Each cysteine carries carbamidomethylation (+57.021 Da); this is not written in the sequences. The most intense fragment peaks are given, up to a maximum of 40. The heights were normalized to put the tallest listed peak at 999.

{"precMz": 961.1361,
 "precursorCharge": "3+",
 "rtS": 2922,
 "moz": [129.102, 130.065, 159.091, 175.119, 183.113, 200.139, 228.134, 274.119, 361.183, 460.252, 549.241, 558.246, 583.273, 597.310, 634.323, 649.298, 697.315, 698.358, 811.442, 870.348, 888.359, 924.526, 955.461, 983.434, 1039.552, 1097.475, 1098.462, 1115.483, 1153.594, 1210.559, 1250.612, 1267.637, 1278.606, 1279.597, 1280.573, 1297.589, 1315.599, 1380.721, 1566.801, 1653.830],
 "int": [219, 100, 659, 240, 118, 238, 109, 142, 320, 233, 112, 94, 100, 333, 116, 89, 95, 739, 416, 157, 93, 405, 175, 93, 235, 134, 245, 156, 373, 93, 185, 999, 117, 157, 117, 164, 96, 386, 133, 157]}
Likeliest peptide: QVKDEN(deam)GDIDISWINNDLITHVADR
Assignment confidence: 0.90
Alternative assignments: none
Mods: deamidation on N6 | Formula: C123H193N35O45 | Monoisotopic mass: 2880.3890 Da | Precursor error: -0.9 ppm | Observed mass: 2880.386 Da | Residues whose order the peaks leave open: Q1-V2, K3-D10, A23-D24
Peak annotations: {"159.091": "imm W", "175.119": "y1", "200.139": "a2", "228.134": "b2", "274.119": "SW internal", "361.183": "y3", "460.252": "y4", "549.241": "b10-H2O²⁺", "558.246": "b10²⁺", "583.273": "b5-NH3", "597.310": "y5", "634.323": "y11²⁺", "649.298": "b12-H2O²⁺", "697.315": "b6-H2O", "698.358": "y6", "811.442": "y7", "870.348": "b8-NH3", "924.526": "y8", "955.461": "precursor-NH3³⁺", "983.434": "b9-NH3", "1039.552": "y9", "1097.475": "b10-H2O", "1098.462": "b10-NH3", "1115.483": "b10", "1153.594": "y10", "1210.559": "b11-H2O", "1250.612": "y11-NH3", "1267.637": "y11", "1297.589": "b12-H2O", "1315.599": "b12", "1380.721": "y12", "1566.801": "y13", "1653.830": "y14"}

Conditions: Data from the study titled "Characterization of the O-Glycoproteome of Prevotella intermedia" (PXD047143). Organism(s): Prevotella intermedia ATCC 25611 = DSM 20706. Recorded for this sample: strain: ATCC 25611. Protein digestion was performed with trypsin. Instrument of acquisition: Orbitrap Fusion Lumos.